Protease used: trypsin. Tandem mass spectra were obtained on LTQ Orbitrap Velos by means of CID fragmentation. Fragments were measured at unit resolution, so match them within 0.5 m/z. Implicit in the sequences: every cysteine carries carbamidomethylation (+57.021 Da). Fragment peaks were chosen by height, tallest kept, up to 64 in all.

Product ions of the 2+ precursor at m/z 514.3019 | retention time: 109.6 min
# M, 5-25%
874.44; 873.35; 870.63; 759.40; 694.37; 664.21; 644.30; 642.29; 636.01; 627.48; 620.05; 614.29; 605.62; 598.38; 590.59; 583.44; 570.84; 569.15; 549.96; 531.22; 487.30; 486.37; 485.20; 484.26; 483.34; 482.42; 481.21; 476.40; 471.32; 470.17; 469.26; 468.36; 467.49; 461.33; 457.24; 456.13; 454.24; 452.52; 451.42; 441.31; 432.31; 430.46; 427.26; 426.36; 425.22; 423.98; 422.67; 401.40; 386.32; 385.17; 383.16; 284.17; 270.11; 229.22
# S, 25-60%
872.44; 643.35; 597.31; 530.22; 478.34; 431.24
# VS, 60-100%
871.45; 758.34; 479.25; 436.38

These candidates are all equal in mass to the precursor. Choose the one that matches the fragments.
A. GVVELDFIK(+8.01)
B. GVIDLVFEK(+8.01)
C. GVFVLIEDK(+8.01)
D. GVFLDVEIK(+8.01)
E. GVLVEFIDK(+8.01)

Final answer: B, GVIDLVFEK(+8.01). The counts of b and y ions that match are 7 for A, 11 for B, 5 for C, 3 for D and 7 for E.

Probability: 0.99
Identified fragments: b3 270.11; y2 284.17; b4 385.17; b4 13C 386.32; y3 431.24; y3 13C 432.31; y7++ 436.38; y4 530.22; y4 13C 531.22; b6 597.31; b6 13C 598.38; y5 643.35; y5 13C 644.30; y6 758.34; y6 13C 759.40; y7 871.45; y7 13C 872.44